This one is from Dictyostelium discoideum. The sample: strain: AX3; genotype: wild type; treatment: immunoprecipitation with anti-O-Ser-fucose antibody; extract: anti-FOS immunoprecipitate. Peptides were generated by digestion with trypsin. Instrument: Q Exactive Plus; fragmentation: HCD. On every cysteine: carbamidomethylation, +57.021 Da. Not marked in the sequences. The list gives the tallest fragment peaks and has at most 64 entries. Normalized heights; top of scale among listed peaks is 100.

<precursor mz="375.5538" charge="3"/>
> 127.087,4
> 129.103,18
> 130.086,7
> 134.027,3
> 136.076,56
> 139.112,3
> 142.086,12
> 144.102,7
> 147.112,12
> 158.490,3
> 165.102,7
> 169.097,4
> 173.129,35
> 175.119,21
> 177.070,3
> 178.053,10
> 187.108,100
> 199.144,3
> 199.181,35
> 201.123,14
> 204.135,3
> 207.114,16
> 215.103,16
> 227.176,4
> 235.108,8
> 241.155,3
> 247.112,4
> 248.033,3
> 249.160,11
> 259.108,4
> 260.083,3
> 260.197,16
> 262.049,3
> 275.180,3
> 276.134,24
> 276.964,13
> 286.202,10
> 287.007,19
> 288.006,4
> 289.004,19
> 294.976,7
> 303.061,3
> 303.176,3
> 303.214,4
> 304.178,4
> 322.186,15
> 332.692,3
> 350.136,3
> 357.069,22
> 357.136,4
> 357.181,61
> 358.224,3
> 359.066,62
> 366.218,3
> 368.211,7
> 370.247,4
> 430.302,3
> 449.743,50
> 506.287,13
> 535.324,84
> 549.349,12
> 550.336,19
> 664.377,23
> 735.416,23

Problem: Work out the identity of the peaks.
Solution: y1 (175.119), y2 (303.214), y4 (549.349), y4++ (275.180), y5 (664.377), y5++ (332.692), y6 (735.416), y6++ (368.211), y7++ (449.743), y8++ (506.287), b2 (227.176), a2 (199.181), internal YAD (350.136), imm. Y (136.076)

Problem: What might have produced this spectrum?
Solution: IIYADFVKR (prob. 99%)

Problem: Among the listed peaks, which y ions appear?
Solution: y1, y2, y4, y5, y6, y7 and y8.